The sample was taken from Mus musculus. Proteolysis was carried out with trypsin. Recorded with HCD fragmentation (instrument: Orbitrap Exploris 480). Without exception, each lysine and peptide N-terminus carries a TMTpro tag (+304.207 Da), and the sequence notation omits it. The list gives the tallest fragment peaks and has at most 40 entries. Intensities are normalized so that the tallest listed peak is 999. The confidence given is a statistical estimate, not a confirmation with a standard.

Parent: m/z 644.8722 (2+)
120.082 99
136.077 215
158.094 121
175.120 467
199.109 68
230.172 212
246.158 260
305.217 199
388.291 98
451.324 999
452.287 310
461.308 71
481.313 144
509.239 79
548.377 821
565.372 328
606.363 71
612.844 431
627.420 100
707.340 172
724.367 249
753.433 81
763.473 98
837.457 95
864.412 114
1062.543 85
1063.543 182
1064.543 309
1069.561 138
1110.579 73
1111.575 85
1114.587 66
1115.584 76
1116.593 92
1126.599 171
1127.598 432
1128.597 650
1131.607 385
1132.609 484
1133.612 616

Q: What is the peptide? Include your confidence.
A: FIPTYTSR (firm)

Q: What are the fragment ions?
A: F immonium at 120.082 | Y immonium at 136.077 | y1-17 at 158.094 | y1 at 175.120 | cleaved tag at 305.217 | b1 at 452.287 | y4-17 at 509.239 | b2 at 565.372 | y6-17 at 707.340 | y6 at 724.367 | b4 at 763.473 | y7 at 837.457

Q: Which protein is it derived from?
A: PAN2-PAN3 deadenylation complex catalytic subunit Pan2 (Pan2, Q8BGF7), residues 292 to 299.

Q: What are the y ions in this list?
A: y1, y6 and y7.

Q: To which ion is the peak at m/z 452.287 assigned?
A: m/z 452.287 is due to b1, that is, the first residue (F), charge 1+.

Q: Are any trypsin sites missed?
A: There are none.